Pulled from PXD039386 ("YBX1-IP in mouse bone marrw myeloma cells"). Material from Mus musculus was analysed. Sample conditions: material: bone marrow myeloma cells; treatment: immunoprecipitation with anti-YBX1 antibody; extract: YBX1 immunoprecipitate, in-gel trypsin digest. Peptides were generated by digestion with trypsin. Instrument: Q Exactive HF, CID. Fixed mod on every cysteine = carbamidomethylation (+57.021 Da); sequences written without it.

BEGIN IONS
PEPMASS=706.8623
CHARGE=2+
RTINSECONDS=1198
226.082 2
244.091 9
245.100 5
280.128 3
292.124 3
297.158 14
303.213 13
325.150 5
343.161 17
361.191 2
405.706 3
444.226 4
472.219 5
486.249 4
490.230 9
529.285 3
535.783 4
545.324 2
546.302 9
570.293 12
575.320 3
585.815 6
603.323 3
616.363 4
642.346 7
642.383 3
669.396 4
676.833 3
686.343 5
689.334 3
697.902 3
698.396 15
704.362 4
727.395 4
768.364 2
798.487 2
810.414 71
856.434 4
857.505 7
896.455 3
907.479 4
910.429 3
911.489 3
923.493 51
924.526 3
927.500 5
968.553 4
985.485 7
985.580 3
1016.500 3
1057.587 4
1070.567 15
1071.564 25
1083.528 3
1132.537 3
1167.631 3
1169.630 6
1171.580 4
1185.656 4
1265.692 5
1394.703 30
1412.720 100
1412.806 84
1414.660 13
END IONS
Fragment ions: 226.082 b2-H2O, 244.091 b2, 303.213 y2, 325.150 b3-H2O, 343.161 b3, 405.706 y6²⁺, 472.219 b4-H2O, 490.230 b4, 535.783 y8²⁺, 546.302 y4, 575.320 a5, 603.323 b5, 642.346 y10²⁺, 686.343 b6-H2O, 704.362 b6, 810.414 y6, 923.493 y7, 1070.567 y8, 1169.630 y9, 1412.720 p
Shortlist:
1. ENVFLTYQDKR, probability 0.99
Modified residues: none
Precursor mass error: +0.3 ppm
Explained intensity: 51%
Bond coverage: 8 of 10
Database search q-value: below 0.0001
Protein match: V-set and immunoglobulin domain-containing protein 8 (Vsig8, Q6P3A4)
Protein's organism: Mus musculus
Observed mass: 1411.710 Da
Residues whose order the peaks leave open: Q8-D9, K10-R11